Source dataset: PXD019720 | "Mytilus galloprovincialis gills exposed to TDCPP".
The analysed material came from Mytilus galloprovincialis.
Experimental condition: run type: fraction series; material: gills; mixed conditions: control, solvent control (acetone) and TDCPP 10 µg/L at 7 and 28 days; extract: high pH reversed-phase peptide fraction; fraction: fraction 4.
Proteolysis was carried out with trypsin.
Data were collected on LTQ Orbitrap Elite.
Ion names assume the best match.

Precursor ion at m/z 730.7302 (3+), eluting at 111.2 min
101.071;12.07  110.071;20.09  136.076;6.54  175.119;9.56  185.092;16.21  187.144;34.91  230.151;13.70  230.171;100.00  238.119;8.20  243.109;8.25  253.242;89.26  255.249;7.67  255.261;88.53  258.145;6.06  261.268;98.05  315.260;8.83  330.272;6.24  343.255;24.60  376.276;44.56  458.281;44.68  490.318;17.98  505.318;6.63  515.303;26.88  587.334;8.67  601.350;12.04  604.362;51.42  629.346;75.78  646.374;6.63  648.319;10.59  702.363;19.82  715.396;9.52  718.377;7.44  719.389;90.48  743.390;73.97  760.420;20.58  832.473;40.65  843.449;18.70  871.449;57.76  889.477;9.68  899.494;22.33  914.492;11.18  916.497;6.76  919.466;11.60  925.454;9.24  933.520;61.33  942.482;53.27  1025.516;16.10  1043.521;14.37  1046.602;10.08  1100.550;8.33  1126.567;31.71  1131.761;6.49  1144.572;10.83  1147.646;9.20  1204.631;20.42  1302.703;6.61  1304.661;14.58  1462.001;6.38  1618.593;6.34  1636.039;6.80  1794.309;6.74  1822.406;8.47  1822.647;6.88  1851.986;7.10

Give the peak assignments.
376.276 y1+ +K(tmt), 490.318 y2+ +N, 604.362 y3+ +N, 719.389 y4+ +D, 832.473 y5+ +I, 933.520 y6+ +T, 1046.602 y7+ +I, 1147.646 y8+ +T, 343.255 b1+ +(tmt)-I, 458.281 b2+ +D, 515.303 b3+ +G, 629.346 b4+ +N, 743.390 b5+ +N, 871.449 b6+ +Q, 942.482 b7+ +A, 1144.572 b9+ +TT, 587.334 y3-NH3+, 702.363 y4-NH3+, 916.497 y6-NH3+, 1302.703 y10-NH3+, 715.396 y11-H2O++, 925.454 b7-NH3+, 1025.516 b8-H2O+, 1126.567 b9-H2O+, 315.260 a1+, 601.350 a4+, 843.449 a6+, 914.492 a7+, 243.109 internal-NQ, 101.071 imm. Q, 230.171 cleaved tag

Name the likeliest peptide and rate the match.
(tmt)-IDGNNQATTITIDNNK(tmt)
Probability: 99%
Alternatives: none found

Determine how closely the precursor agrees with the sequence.
Referenced to the computed m/z of 730.7304, the error is -0.3 ppm.

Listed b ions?
b1, b2, b3, b4, b5, b6, b7 and b9.

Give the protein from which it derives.
Hemicentin (MGAL_10B052986, A0A8B6GHQ6), residues 2326 to 2341.